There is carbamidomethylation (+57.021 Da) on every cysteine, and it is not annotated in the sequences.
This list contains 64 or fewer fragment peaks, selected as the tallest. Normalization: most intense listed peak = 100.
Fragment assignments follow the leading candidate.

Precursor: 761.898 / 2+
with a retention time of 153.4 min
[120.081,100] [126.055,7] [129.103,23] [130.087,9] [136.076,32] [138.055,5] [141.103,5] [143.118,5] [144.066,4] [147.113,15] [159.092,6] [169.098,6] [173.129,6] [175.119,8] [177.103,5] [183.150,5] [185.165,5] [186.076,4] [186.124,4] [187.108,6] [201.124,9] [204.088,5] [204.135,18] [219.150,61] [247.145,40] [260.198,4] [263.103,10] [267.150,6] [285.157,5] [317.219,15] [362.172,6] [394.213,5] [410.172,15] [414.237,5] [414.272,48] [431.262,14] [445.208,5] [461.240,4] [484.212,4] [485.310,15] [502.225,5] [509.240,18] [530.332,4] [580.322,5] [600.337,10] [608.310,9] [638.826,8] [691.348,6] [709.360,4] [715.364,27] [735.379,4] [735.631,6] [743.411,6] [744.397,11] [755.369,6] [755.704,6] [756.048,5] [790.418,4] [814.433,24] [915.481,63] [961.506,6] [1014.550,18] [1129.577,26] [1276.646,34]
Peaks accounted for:
- y1, 147.113
- y2, 204.135
- y3, 317.219
- y4, 414.272
- y5, 485.310
- y6, 600.337
- y7, 715.364
- y8, 814.433
- y9, 915.481
- y10, 1014.550
- y11, 1129.577
- y12, 1276.646
- y12^2, 638.826
- b2, 247.145
- b3, 394.213
- b4, 509.240
- b5, 608.310
- b6, 709.360
- y1-18, 129.103
- y1-17, 130.087
- y2-18, 186.124
- y2-17, 187.108
- b6-18, 691.348
- b7-18, 790.418
- a2, 219.150
- int. AP-28, 141.103
- int. AP, 169.098
- int. VT-28, 173.129
- int. VT, 201.124
- int. FD, 263.103
- int. FDV, 362.172
- int. FFD, 410.172
- immonium F, 120.081
Sequence: VFFDVTVDDAPLGK - 99%
Modifications: none | Calculated monoisotopic mass: 1521.7715 Da | Neutral mass: 1521.781 Da

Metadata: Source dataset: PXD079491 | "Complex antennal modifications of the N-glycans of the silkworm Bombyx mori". The biological material was derived from Bombyx mori. The study characterises the N-glycome and N-glycoproteome of the silkworm Bombyx mori larvae and pupae, including virus-susceptible and virus-resistant strains, and finds glucuronylated and phosphorylcholine-modified glycans. The deposited run is a HILIC-enriched tryptic glycopeptide sample used to identify which proteins carry these glycans. For digestion, trypsin was used. Run on Q Exactive HF, fragmented with HCD.